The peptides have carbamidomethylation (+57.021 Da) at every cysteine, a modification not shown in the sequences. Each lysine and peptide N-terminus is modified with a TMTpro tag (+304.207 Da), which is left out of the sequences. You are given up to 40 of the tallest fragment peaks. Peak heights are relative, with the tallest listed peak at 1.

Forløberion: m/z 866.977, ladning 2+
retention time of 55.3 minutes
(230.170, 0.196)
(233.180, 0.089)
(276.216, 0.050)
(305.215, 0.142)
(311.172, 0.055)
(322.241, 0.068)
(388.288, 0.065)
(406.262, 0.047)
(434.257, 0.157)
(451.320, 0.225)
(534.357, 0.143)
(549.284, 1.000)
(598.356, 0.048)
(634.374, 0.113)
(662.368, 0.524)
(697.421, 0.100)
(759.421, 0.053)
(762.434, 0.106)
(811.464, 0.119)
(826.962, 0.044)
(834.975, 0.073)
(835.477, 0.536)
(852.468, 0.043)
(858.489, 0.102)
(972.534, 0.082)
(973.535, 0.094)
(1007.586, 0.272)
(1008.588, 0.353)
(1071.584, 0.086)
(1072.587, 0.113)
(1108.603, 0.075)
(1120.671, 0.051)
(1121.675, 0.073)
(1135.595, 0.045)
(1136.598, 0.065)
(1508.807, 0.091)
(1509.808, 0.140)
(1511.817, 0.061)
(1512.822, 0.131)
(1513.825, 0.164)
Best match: EDIPVNYM[Oxidation]K [99%]
Modifications: oxidation on M8
Chemical formula: C65[13C]14H127N13[15N]4O23S
Calculated mass: 1731.9363 Da
Matched intensity: 61%
Bond coverage: 8 of 8
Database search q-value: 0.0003
Organism: Homo sapiens
Precursor neutral mass: 1731.939 Da
Residues whose order the peaks leave open: none
Explained peaks:
ion	m/z
y1	451.320
y2	598.356
y6	1071.584
b1	434.257
b2	549.284
b3	662.368
b4	759.421
b5	858.489
b6	972.534
b7	1135.595
y2-CH4SO	534.357
y3-CH4SO	697.421
y4-CH4SO	811.464
y6-CH4SO	1007.586
y7-CH4SO	1120.671
a1	406.262
a3	634.374
precursor-CH4SO++	834.975
PVN internal	311.172
intact tag	305.215
b6 isotope	973.535
y6 isotope	1072.587

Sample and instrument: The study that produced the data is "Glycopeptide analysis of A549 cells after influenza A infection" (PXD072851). Conditions of this sample: organism: Homo sapiens; influenza A virus; strain: A549; material: cells; fraction: F14. Digestion was done with trypsin. Fragment ions were generated by HCD.